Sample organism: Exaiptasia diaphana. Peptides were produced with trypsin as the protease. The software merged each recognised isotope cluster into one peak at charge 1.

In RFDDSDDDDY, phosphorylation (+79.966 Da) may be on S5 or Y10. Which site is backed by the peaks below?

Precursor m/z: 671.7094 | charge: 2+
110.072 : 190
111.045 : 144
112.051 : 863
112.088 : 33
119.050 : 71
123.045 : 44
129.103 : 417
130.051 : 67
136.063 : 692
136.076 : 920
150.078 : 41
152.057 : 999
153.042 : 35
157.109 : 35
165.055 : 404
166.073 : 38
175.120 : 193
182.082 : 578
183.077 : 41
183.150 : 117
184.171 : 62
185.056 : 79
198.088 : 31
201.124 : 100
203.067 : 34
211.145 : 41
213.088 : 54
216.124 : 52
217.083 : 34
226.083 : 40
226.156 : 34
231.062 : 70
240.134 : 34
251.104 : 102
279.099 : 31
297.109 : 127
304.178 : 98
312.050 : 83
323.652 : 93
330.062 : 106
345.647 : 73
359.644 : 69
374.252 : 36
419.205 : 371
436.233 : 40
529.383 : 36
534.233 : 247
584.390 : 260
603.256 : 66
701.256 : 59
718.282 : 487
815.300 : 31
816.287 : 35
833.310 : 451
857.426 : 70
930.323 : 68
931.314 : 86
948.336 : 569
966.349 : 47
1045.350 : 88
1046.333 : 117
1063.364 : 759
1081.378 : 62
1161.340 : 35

y1 at 182.082, y2 at 297.109 and b9 at 1161.340 can be matched with the modification on S5, but not with it on Y10. The residue carrying it is S5: RFDDS[+79.9663]DDDDY.

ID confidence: 99%
Peak labels: 112.088 (R-NH3 immonium) | 136.076 (Y immonium) | 182.082 (y1) | 203.067 (internal DD-CO) | 231.062 (internal DD) | 279.099 (y2-H2O) | 297.109 (y2) | 304.178 (b2) | 359.644 (b6-H3PO4++) | 419.205 (b3) | 534.233 (b4) | 603.256 (b5-H3PO4) | 718.282 (b6-H3PO4) | 833.310 (b7-H3PO4) | 948.336 (b8-H3PO4) | 1063.364 (b9-H3PO4) | 1161.340 (b9)